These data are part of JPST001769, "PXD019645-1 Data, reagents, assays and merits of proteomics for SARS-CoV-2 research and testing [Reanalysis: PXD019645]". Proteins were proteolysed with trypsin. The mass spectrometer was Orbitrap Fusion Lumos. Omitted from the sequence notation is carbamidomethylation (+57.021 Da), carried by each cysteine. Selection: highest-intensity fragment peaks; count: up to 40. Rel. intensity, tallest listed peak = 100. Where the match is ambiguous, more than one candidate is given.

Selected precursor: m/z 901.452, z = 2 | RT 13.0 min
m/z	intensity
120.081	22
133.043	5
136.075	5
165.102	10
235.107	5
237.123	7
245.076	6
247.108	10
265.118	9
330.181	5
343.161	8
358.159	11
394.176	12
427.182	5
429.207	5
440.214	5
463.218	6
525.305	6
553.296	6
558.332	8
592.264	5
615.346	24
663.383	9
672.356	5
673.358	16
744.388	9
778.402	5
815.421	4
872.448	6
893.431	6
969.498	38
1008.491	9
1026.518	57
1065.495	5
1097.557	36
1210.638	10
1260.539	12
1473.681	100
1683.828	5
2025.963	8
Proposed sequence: FSLDELAGPGAEGPSNLK
Confidence in the match: secure
PTMs: none | Bond coverage: 10 of 17 | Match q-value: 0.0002 | Order taken from the database: F1-S2, L3-D4, G13-K18
Matched peaks: 1026.52 (y11); 969.50 (y10); 1097.56 (y12); 615.35 (y6); 120.08 (F immonium); 358.16 (int. LDE); 1210.64 (y13); 744.39 (y7); 245.08 (int. DE); 872.45 (y9); 463.22 (b4); 330.18 (b3-H2O); 592.26 (b5); 235.11 (b2); 815.42 (y8)